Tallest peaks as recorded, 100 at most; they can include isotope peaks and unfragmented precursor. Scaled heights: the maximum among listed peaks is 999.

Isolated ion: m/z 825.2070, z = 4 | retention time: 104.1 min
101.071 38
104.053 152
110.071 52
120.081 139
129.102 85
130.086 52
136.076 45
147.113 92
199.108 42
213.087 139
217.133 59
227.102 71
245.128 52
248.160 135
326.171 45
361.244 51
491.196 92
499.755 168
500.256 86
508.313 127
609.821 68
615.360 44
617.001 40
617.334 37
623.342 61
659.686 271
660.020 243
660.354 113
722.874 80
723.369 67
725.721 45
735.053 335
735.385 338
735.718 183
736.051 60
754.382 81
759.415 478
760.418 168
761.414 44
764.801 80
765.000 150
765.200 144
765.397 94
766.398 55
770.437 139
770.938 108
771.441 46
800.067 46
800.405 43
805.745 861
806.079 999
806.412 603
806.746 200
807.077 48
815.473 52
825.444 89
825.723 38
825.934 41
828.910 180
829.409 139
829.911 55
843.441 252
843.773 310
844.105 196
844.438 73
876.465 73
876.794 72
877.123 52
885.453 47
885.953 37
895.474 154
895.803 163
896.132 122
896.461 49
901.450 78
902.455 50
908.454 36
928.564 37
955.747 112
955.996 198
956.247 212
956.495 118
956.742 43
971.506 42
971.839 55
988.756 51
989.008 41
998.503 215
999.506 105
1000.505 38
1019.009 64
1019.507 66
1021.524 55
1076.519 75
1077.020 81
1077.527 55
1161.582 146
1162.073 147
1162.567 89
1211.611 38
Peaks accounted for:
101.071  imm(Q)
120.081  imm(F)
129.102  y(1)-H2O
130.086  y(1)-NH3
147.113  y(1)
615.360  y(6)
770.437  b(14)++
770.938  b(14)++ M+1
771.441  b(14)++ M+2
815.473  y(8)
928.564  y(9)
Top hit: RARVVFGPELVSLDPEEQFTVLSLSAGRPK
Confidence: high
Formula: C148H241N41O44
Precursor error: +3.3 ppm
Bonds covered: 5 of 29
Protein: Major vault protein (Mvp, Q9EQK5)
Observed mass: 3296.799 Da

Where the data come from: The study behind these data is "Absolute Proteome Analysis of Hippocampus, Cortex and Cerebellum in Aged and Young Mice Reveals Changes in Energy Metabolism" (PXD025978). The sample originates from Mus musculus. Sample conditions: strain: C57BL/10J; extract: SDS lysate, MED FASP LysC and trypsin digest. Protein cleavage by trypsin. The peptide ions were fragmented by HCD; the mass spectrometer was Q Exactive HF.